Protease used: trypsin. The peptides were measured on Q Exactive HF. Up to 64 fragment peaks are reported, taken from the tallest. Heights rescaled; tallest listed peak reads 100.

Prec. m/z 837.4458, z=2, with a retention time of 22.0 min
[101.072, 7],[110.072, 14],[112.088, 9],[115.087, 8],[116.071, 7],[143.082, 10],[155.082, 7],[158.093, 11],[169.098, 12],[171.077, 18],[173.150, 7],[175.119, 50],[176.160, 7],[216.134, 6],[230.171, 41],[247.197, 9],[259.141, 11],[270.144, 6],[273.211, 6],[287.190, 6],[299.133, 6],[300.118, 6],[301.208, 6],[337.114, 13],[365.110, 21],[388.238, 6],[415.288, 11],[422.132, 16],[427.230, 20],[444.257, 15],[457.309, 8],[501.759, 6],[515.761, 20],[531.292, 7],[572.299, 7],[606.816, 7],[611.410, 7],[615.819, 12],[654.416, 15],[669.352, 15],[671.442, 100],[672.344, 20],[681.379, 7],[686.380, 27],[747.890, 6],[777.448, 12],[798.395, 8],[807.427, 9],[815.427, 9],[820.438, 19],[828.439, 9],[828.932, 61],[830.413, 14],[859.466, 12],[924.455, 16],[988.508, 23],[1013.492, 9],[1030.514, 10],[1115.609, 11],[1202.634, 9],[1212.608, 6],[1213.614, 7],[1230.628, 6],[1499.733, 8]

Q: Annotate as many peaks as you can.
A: [(101.072, "imm Q"), (112.088, "imm R-NH3"), (158.093, "y1-NH3"), (169.098, "internal PA"), (175.119, "y1"), (230.171, "whole tag"), (259.141, "y2-NH3"), (270.144, "internal PAT"), (273.211, "a1"), (301.208, "b1"), (427.230, "y4-NH3"), (444.257, "y4"), (457.309, "b2"), (515.761, "b7(2+)"), (531.292, "y5"), (572.299, "b8(2+)"), (606.816, "b9-H2O(2+)"), (615.819, "b9(2+)"), (669.352, "b4-NH3"), (686.380, "b4"), (798.395, "b5-NH3"), (815.427, "b5"), (828.439, "p-H2O(2+)"), (828.932, "p-NH3(2+)"), (859.466, "y8"), (988.508, "y9"), (1013.492, "b7-NH3"), (1030.514, "b7"), (1202.634, "a9"), (1213.614, "b9-NH3"), (1230.628, "b9")]

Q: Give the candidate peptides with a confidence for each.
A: (+229.16)-ARNDESQLSPATR
Probability: 0.99

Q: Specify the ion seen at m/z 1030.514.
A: At m/z 1030.514 the ion is b7, which denotes the first 7 residues (ARNDESQ), charge 1+.

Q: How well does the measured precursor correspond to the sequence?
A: Theoretical m/z = 837.4421, thus error = +4.5 ppm.